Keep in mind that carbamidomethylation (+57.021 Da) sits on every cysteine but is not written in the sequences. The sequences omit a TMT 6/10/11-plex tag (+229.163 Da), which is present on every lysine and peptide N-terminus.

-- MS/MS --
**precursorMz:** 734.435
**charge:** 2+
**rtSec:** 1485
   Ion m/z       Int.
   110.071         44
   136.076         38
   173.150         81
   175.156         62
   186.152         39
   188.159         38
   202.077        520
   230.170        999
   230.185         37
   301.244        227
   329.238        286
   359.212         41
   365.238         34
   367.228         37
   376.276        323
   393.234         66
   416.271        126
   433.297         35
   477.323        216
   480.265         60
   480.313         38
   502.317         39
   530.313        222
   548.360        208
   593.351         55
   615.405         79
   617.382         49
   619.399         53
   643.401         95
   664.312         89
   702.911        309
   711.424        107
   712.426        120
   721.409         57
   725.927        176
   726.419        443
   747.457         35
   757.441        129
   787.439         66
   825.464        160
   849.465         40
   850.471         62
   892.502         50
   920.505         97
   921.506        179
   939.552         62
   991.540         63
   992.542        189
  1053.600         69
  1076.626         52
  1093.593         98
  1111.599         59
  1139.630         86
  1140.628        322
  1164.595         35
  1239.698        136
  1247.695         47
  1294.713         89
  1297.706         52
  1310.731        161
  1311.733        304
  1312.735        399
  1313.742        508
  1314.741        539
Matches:
#1 VSNINYATK, 0.99
Modified residues: only the fixed ones | Calculated mass: 1466.8499 Da | Intensity explained: 37% | Bonds covered: 8 of 8 | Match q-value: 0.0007 | Neutral mass: 1466.855 Da | Peptide ends: one end was not made by the enzyme | Residues whose order the peaks leave open: none
Peaks accounted for: 136.076: Y immonium; 230.170: whole tag; 301.244: a1; 329.238: b1; 376.276: y1; 416.271: b2; 477.323: y2; 502.317: a3; 530.313: b3; 548.360: y3; 615.405: a4; 643.401: b4; 711.424: y4; 757.441: b5; 825.464: y5; 920.505: b6; 991.540: b7; 1139.630: y8

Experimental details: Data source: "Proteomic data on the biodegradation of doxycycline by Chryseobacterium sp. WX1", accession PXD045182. Source organism: Chryseobacterium sp. P567. Conditions of this sample: strain: WX1; material: cells; time: 24 h; medium: doxycycline degradation medium. Peptides were generated by digestion with trypsin. Precursors were fragmented using HCD; instrument: Orbitrap Exploris 480.